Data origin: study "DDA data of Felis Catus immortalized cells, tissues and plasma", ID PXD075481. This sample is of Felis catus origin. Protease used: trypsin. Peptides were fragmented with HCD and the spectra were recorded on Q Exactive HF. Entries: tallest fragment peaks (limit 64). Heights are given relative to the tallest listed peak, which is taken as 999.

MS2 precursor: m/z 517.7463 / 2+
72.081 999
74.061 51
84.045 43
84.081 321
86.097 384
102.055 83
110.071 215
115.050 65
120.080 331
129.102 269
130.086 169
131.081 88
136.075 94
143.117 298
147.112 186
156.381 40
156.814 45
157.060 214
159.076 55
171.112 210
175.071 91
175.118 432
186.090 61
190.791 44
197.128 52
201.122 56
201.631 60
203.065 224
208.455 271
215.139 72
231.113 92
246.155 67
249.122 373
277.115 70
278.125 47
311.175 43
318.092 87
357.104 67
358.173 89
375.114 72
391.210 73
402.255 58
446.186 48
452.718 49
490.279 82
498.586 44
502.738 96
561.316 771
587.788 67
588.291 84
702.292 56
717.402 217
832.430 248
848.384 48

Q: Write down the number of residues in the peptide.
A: Residue count: 10.

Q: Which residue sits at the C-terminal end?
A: It is arginine (R).

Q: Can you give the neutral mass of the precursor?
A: Using (m/z − 1.00728) × 2, the mass is 1033.478 Da.

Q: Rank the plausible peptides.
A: SDDGVAVICR
Match confidence: 0.99

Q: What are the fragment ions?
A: 175.118 y1; 278.125 y2; 391.210 y3; 490.279 y4; 561.316 y5; 717.402 y7; 832.430 y8; 203.065 b2; 318.092 b3; 375.114 b4; 357.104 b4-H2O; 175.071 a2; 143.117 internal-VA-CO; 171.112 internal-VA; 72.081 imm V; 86.097 imm L/I

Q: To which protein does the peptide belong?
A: Cell adhesion molecule 2 (CADM2, A0ABI7VX82), residues 265 to 274.

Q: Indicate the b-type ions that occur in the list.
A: b2, b3 and b4.

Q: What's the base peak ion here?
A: The ion imm V accounts for m/z 72.081: the immonium ion of valine.

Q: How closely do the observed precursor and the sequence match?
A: -7.9 ppm, based on a calculated m/z of 517.7504.